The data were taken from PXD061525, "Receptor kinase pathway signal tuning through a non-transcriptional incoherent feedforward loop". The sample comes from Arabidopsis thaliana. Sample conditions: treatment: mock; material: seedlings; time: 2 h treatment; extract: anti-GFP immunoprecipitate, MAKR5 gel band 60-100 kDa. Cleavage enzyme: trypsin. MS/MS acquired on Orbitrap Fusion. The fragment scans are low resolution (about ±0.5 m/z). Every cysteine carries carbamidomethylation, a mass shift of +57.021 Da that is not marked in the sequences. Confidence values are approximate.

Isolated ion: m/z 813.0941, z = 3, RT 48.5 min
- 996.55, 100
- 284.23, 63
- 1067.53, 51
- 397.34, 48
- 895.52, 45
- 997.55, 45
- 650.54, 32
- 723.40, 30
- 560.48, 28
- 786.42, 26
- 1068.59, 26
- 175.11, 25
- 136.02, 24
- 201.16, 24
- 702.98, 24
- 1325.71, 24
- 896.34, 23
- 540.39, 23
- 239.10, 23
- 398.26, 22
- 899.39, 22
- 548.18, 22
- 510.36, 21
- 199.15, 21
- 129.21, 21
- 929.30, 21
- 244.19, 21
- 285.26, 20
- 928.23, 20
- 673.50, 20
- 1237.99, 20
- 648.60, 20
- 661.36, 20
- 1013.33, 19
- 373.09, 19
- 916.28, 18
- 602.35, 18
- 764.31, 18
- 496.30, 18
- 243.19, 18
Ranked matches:
1. GLLLLAEMSSAGNLATGDYTAAAVK, probability 0.90
Molecular formula: C106H177N27O36S
Calculated monoisotopic mass: 2436.2570 Da
Precursor error: +1.4 ppm
Share of listed intensity explained: 51%
Backbone bonds with an ion: 9 of 24
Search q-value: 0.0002
Order taken from the database: G1-L3, E7-L14, G17-D18, T20-K25
Ion assignments:
129.21	y1-18
136.02	imm. Y
199.15	b4^2
284.23	b3
397.34	b4
510.36	b5
560.48	y6
702.98	y15-18^2
723.40	y7
895.52	y9
896.34	y9 isotope
929.30	y19^2
996.55	y10
997.55	y10 isotope
1067.53	y11